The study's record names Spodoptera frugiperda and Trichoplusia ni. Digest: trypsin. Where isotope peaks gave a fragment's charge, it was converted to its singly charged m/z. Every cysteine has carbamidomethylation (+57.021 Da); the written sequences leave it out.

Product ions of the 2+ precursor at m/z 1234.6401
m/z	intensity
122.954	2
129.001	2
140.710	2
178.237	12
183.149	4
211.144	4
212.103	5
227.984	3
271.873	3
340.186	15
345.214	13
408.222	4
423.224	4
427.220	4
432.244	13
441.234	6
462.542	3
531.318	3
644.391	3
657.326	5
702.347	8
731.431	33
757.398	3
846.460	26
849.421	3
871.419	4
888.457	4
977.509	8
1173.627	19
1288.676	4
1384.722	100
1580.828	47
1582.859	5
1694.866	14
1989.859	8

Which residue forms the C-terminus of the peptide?
Lysine, written K.

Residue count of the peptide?
It has 23 residues.

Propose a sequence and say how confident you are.
VSPIETFNPVPNPVMN[Deamidated]SLVSPTK
P(correct): 99%
Runners-up: -

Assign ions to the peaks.
183.149 = int. PI-CO, 211.144 = int. PI, 212.103 = int. NP, 340.186 = int. PIE, 345.214 = y3, 408.222 = int. NPVP, 427.220 = int. SPIE, 432.244 = y4, 441.234 = int. PIET, 531.318 = y5, 644.391 = y6, 702.347 = int. PIETFN, 731.431 = y7, 846.460 = y8, 871.419 = b8-NH3, 888.457 = b8, 977.509 = y9, 1173.627 = y11, 1384.722 = y13, 1580.828 = y15, 1694.866 = y16

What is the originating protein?
protein O-GlcNAcase (LOC118270400, A0A9R0D6G3, Spodoptera frugiperda), residues 429 to 451 (shared; other genes: 2).

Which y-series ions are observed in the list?
y3, y4, y5, y6, y7, y8, y9, y11, y13, y15 and y16.

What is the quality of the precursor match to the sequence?
theoretical_mz=1234.6407; error=-0.5 ppm.